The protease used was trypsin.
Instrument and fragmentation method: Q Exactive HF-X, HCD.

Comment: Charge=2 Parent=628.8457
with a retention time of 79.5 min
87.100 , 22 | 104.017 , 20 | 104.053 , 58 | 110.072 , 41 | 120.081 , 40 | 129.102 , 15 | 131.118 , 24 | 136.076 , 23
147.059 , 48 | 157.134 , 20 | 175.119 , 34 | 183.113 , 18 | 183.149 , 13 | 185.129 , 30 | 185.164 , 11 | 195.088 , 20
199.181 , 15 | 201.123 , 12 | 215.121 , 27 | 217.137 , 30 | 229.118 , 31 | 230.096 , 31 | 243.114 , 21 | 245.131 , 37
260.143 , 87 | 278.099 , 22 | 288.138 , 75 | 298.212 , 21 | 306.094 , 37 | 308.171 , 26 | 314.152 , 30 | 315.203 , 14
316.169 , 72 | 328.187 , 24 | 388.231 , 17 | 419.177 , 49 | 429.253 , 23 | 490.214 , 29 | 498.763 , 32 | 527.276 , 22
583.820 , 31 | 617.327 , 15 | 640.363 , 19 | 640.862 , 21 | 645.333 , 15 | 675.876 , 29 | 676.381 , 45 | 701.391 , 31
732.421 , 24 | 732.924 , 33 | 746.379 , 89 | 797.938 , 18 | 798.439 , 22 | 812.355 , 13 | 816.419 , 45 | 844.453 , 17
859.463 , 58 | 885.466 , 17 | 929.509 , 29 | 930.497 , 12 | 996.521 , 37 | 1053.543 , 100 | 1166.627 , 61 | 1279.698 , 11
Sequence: LDVLDGLENIR, 90%
PTMs: none | Theoretical neutral mass: 1255.6772 Da | Mass error: -0.3 ppm | Bond coverage: 5 of 10 | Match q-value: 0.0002 | Order not fixed by the main ion series: L1-D2, G6-I10
Ion assignments:
mz,ion
816.419,y_7
175.119,y_1
229.118,b_2
701.391,y_6
929.509,y_8
328.187,b_3
201.123,a_2